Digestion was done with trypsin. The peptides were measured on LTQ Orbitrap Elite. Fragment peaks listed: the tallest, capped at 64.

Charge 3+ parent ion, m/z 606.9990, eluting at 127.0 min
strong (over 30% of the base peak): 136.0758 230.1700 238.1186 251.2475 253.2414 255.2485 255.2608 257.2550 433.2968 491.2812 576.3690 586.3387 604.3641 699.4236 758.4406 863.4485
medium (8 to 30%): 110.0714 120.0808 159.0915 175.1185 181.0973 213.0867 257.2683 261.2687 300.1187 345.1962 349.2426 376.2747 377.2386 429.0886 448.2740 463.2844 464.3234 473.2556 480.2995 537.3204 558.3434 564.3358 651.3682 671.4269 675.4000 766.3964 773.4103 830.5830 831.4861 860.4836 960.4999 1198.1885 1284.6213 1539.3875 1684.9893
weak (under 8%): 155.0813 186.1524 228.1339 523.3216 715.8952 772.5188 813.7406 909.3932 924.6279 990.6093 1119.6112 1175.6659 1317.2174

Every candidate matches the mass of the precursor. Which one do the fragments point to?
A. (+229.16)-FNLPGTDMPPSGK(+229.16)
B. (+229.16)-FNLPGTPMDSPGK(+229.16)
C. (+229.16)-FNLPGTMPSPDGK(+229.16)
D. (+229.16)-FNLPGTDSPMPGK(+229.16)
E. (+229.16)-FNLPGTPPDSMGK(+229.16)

Option: E; peptide: (+229.16)-FNLPGTPPDSMGK(+229.16). Matched b and y ions: 7 for A, 8 for B, 7 for C, 7 for D and 11 for E.

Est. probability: 99%
Ion assignments: 120.0808 is immonium F, 230.1700 is tag ion, 300.1187 is internal PDS, 349.2426 is a1+, 376.2747 is y1+, 377.2386 is b1+, 433.2968 is y2+, 463.2844 is a2+, 491.2812 is b2+, 564.3358 is y3+, 576.3690 is a3+, 604.3641 is b3+, 651.3682 is y4+, 758.4406 is b5+, 766.3964 is y5+, 863.4485 is y6+, 960.4999 is y7+